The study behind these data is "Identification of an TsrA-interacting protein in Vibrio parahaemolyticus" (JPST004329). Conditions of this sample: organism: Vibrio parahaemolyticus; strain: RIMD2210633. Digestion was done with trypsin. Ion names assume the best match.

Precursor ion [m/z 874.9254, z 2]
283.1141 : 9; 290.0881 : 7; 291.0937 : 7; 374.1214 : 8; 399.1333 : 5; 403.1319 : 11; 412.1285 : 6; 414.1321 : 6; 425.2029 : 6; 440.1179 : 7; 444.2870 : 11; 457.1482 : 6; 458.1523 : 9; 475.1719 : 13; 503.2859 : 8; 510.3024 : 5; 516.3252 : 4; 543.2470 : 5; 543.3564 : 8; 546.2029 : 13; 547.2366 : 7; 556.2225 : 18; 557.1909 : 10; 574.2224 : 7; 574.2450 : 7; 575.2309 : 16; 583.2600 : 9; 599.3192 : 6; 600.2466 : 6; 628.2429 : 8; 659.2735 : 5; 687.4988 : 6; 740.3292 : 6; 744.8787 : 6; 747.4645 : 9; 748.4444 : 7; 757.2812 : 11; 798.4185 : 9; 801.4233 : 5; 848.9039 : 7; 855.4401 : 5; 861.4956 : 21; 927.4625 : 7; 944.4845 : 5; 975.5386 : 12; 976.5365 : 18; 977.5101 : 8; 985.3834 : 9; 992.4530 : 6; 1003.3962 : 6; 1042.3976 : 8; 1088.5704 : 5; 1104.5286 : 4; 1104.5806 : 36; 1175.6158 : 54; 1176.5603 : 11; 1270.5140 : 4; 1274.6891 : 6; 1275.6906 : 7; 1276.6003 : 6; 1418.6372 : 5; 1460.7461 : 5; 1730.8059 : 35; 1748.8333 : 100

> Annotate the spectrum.
444.2870 (y4); 457.1482 (b4-H2O); 543.3564 (y5); 556.2225 (b5-H2O); 574.2224 (b5); 628.2429 (b6-NH3); 757.2812 (b7-NH3); 861.4956 (y8); 975.5386 (y9); 1042.3976 (b10-NH3); 1104.5806 (y10); 1175.6158 (y11); 1274.6891 (y12); 1275.6906 (y12 M+1); 1418.6372 (b13); 1748.8333 (precursor)

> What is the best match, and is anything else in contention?
EC(cam)ANVAENNGFVLVGR
Assignment confidence: high, 99%

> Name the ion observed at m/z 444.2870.
You are looking at y4 at m/z 444.2870, which corresponds to the last 4 residues (LVGR), charge 1+.